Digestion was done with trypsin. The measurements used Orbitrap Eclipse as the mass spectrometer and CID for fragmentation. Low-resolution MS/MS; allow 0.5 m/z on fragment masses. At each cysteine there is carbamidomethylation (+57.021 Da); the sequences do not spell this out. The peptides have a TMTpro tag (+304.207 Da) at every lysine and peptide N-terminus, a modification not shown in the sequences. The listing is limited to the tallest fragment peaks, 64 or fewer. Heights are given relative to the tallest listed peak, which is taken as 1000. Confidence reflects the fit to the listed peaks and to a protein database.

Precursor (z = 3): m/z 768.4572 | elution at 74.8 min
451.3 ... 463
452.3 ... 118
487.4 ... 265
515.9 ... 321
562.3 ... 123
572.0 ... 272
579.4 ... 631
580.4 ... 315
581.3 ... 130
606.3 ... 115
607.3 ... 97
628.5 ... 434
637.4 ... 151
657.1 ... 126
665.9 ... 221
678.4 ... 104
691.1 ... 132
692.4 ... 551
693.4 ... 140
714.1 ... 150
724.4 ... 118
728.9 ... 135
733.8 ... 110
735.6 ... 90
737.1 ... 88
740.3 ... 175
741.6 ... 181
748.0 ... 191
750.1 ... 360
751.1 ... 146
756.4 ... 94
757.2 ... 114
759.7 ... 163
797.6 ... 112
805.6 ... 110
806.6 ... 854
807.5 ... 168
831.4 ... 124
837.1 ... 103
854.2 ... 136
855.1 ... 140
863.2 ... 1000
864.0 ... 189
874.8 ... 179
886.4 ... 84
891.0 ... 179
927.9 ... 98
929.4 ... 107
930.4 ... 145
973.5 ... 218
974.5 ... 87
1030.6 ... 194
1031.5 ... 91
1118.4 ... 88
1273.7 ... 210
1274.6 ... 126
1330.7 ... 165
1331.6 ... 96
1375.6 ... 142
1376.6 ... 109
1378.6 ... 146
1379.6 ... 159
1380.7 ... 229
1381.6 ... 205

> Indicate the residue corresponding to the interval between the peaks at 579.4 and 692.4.
Gap 113.0: leucine or isoleucine (L/I), residue mass 113.1.

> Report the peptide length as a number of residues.
Number of residues: 16.

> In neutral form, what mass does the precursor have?
2302.350 Da = 3 × (m/z − 1.00728).

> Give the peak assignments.
m/z 451.3: y1
m/z 579.4: y2
m/z 692.4: y3
m/z 805.6: y4
m/z 973.5: y6
m/z 487.4: y6 2+
m/z 1030.6: y7
m/z 515.9: y7 2+
m/z 737.1: y11 2+
m/z 831.4: b5
m/z 1273.7: b9
m/z 637.4: b9 2+
m/z 1330.7: b10
m/z 665.9: b10 2+
m/z 750.1: b12 2+
m/z 806.6: b13 2+
m/z 863.2: b14 2+
m/z 562.3: y2-NH3
m/z 628.5: b9-H2O 2+
m/z 452.3: y1 isotope
m/z 580.4: y2 isotope
m/z 693.4: y3 isotope
m/z 974.5: y6 isotope
m/z 1031.5: y7 isotope
m/z 1274.6: b9 isotope
m/z 1331.6: b10 isotope

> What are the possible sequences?
1) AVENINNTLGPALLQK (confident, 99%)

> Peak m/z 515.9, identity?
The peak at m/z 515.9 comes from y7 2+, that is, the last 7 residues (GPALLQK), charge 2+.

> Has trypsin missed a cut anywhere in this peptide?
None present.